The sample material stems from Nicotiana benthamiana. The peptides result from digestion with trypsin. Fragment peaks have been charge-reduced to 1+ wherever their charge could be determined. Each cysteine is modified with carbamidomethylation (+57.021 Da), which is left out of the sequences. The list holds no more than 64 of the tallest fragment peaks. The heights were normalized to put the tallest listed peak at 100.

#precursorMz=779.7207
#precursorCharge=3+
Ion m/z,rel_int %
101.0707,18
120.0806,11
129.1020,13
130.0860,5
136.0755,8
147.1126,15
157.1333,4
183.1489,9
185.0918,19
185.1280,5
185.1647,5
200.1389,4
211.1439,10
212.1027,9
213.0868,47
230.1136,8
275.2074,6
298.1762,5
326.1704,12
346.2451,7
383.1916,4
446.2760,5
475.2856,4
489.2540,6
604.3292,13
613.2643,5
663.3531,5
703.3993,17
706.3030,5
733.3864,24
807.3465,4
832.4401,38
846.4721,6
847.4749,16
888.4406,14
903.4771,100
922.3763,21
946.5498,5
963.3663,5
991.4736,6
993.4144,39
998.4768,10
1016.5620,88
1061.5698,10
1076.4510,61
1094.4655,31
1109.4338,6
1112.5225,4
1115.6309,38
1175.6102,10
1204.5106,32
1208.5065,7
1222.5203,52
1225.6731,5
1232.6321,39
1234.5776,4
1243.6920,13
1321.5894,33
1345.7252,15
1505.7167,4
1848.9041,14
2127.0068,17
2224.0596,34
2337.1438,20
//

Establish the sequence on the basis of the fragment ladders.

Neutral mass 2336.140 Da (precursor m/z 779.7207, 3+).

From the C-terminus, the y series, with water plus one proton (19.018) as its origin:
y1 147.1126: +128.0948 = K
y2 275.2074: +128.0948 = K
y3 346.2451: +71.0377 = A
y4 475.2856: +129.0405 = E
y5 604.3292: +129.0436 = E
y6 703.3993: +99.0701 = V
y7 832.4401: +129.0408 = E
y8 903.4771: +71.0370 = A
y9 1016.5620: +113.0849 = L/I
y10 1115.6309: +99.0689 = V
y11 1243.6920: +128.0611 = Q
y 1848.9041: +605.2121 = an unresolved gap
y 2127.0068: +278.1027 = perhaps D + Y, or F + M (order unknown)
y 2224.0596: +97.0528 = P
The whole peptide (MH+) lies 113.09 above the last y ion, matching L/I

b ions, from the N-terminus, starting at a proton (1.007):
b2 211.1439: +210.1366 = perhaps L/I + P (order unknown)
b4 489.2540: +278.1101 = perhaps D + Y, or F + M (order unknown)
b6 706.3030: +217.0490 = perhaps C(+57.02) + G (order unknown)
b7 807.3465: +101.0435 = T
b8 922.3763: +115.0298 = D
b9 993.4144: +71.0381 = A
b10 1094.4655: +101.0511 = T
b11 1222.5203: +128.0548 = Q
b12 1321.5894: +99.0691 = V
b14 1505.7167: +184.1273 = perhaps A + L/I (order unknown)

These steps get as far as LP<278.1101><217.0490>TDATQVLAEVEEAKK, leaving the gaps open. Leu and Ile weigh the same, so both are written L.

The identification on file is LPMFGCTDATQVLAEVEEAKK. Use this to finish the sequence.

- MF: calculated 278.109, observed 278.1101
- GC[Carbamidomethyl]: calculated 217.052, observed 217.0490
Its calculated mass is 2336.139 Da, and the precursor gives 2336.140.

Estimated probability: 0.99
Explained peaks:
| m/z | ion |
|---|---|
| 147.1126 | y1 |
| 275.2074 | y2 |
| 346.2451 | y3 |
| 475.2856 | y4 |
| 604.3292 | y5 |
| 703.3993 | y6 |
| 832.4401 | y7 |
| 903.4771 | y8 |
| 1016.5620 | y9 |
| 1115.6309 | y10 |
| 1243.6920 | y11 |
| 1848.9041 | y17 |
| 998.4768 | y18++ |
| 2127.0068 | y19 |
| 2224.0596 | y20 |
| 1112.5225 | y20++ |
| 211.1439 | b2 |
| 489.2540 | b4 |
| 706.3030 | b6 |
| 807.3465 | b7 |
| 922.3763 | b8 |
| 993.4144 | b9 |
| 1094.4655 | b10 |
| 1222.5203 | b11 |
| 1321.5894 | b12 |
| 1505.7167 | b14 |
| 129.1020 | y1-H2O |
| 130.0860 | y1-NH3 |
| 1225.6731 | y11-H2O |
| 1076.4510 | b10-H2O |
| 1204.5106 | b11-H2O |
| 183.1489 | a2 |
| 2337.1438 | parent |
| 157.1333 | internal LA-CO |
| 185.1280 | internal LA |
| 200.1389 | internal AK |
| 212.1027 | internal TQ-H2O |
| 230.1136 | internal TQ |
| 101.0707 | immonium Q |
| 120.0806 | immonium F |